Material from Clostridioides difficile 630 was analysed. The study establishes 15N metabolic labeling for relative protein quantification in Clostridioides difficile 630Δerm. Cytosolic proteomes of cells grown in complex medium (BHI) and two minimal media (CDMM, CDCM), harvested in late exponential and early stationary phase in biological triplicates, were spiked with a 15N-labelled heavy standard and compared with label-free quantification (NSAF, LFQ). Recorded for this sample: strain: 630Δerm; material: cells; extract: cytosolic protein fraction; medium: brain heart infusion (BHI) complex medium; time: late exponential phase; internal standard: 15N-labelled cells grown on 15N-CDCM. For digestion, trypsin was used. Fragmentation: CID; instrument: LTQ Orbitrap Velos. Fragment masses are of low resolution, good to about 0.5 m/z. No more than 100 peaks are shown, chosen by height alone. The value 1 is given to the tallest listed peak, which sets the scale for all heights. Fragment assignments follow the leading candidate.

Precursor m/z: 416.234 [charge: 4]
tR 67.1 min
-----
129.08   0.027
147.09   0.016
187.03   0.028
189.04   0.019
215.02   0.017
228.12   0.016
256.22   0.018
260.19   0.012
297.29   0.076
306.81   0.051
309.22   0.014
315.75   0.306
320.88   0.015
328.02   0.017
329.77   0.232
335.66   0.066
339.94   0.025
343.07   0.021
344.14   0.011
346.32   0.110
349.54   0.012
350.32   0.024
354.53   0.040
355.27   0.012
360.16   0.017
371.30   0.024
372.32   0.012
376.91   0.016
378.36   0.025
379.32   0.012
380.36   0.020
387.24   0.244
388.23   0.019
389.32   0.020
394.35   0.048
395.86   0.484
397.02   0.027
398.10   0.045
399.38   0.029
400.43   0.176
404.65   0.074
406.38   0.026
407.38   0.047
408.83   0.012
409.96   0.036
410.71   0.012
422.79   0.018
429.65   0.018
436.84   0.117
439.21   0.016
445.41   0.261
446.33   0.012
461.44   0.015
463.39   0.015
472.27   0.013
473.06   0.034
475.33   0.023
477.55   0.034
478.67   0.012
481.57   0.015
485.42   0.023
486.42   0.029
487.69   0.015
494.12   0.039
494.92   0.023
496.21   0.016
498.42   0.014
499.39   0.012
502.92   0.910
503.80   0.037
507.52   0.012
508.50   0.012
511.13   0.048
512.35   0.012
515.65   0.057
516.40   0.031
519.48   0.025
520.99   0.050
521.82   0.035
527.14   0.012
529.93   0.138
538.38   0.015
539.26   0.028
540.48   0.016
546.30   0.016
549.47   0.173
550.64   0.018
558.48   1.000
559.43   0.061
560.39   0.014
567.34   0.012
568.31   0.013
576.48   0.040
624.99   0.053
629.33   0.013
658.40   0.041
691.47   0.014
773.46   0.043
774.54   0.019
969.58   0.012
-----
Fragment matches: 475.33 is y4, 346.32 is y6++ +SE, 395.86 is y7++ +V, 445.41 is y8++ +V, 502.92 is y9++ +D, 576.48 is y10++ +F, 624.99 is y11++ +P, 658.40 is b6, 436.84 is b8++ +DV, 486.42 is b9++ +V, 529.93 is b10++ +S, 329.77 is b6++ or y9-H2O+++
Potential peptides:
- VKGEPFDVVSETVKK (confidence 99%)
Calculated monoisotopic mass: 1660.9036 Da; Share of listed intensity explained: 38%; Bond coverage: 8 of 14; Protein: UPF0210 protein CD630_26260 (CD630_26260, Q182V9); Protein positions: 230-244; Organism: Clostridioides difficile; Residues whose order the peaks leave open: V1-E4, T12-K15